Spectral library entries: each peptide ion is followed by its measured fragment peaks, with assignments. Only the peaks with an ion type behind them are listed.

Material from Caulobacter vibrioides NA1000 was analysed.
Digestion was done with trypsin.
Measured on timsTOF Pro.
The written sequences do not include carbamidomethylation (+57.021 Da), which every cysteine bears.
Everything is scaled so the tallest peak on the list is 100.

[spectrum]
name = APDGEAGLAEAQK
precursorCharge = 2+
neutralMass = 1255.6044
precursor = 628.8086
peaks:
257.160=1 y(2)-18
275.170=1 y(2)
284.125=1 b(3)
329.147=1 int. EAQ
346.206=2 y(3)
373.137=2 int. DGEA
399.152=1 int. PDGE
442.195=2 a(5)
470.189=1 b(5)
529.267=2 y(5)-17
541.227=2 b(6)
546.292=5 y(5)
584.781=2 y(12)-17(2+)
593.289=13 y(12)(2+)
593.792=13 y(12)(2+) isotope
619.802=3 precursor-18(2+)
659.373=4 y(6)
698.381=1 y(7)-18
711.329=1 b(8)
716.389=5 y(7)
787.429=7 y(8)
916.474=4 y(9)
973.492=5 y(10)
1088.519=10 y(11)
1256.612=100 precursor
How sure: 99%

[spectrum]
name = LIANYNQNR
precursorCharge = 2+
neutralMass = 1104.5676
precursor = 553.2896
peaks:
298.208=8 b(3)
395.232=3 b(4)-17
406.170=2 int. YNQ
412.253=4 b(4)
417.223=4 y(3)
488.234=3 y(8)-17(2+)
514.231=6 y(4)-17
531.262=24 y(4)
694.321=17 y(5)
808.366=28 y(6)
862.382=11 y(7)-17
879.405=100 y(7)
992.485=8 y(8)
1105.571=8 precursor
How sure: 99%

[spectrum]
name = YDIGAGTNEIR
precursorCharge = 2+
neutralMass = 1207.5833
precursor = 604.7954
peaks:
251.101=12 a(2)
279.100=24 b(2)
288.204=7 y(2)
409.209=5 y(8)(2+)
449.203=8 b(4)
595.787=6 precursor-18(2+)
596.281=10 precursor-17(2+)
632.334=6 y(5)
689.362=38 y(6)
760.390=25 y(7)
817.417=100 y(8)
930.502=27 y(9)
1045.528=6 y(10)
1046.532=6 y(10) isotope
How sure: 99%

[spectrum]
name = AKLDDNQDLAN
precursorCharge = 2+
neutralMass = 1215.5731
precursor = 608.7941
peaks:
393.187=13 b(7)(2+)
428.244=13 b(4)
442.187=16 b(8)-17(2+)
450.705=34 b(8)(2+)
542.254=16 y(5)-18
543.275=19 b(5)
640.285=13 b(6)-17
657.331=16 b(6)
768.356=12 b(7)-17
883.380=21 b(8)-17
900.406=80 b(8)
985.494=67 a(9)
1013.486=100 b(9)
1084.525=90 b(10)
How sure: 99%